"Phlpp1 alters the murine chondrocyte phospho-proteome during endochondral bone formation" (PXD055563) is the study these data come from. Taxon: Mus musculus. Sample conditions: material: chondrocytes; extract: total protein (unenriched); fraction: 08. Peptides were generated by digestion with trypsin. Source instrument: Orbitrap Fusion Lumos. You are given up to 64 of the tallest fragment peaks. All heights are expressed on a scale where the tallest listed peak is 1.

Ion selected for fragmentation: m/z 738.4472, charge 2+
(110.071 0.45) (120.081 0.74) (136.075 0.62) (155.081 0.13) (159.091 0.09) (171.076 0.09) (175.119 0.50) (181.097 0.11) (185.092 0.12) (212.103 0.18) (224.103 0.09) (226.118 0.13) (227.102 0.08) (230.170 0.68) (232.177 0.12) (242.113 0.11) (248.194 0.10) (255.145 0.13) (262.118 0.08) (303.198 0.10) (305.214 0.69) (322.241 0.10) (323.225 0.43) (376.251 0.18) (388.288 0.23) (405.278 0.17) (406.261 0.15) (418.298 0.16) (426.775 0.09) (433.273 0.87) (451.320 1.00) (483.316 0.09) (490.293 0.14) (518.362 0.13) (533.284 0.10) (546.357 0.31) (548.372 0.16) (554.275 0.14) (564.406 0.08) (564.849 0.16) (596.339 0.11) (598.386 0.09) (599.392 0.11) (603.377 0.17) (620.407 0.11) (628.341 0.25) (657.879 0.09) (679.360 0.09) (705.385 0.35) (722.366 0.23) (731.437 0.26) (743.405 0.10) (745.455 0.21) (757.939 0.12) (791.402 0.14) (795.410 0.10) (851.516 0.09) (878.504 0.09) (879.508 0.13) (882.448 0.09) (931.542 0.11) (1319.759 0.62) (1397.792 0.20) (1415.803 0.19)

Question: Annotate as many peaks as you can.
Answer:
y1 451.320
y2 598.386
y3 745.455
b1 433.273
b2 546.357
b3 603.377
b4 731.437
b5 878.504
a1 405.278
a2 518.362
imm. F 120.081
tag ion 305.214

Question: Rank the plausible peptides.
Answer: [TMTpro]-QIGQFFK[TMTpro]
Confidence in the match: 0.98
Other contenders: none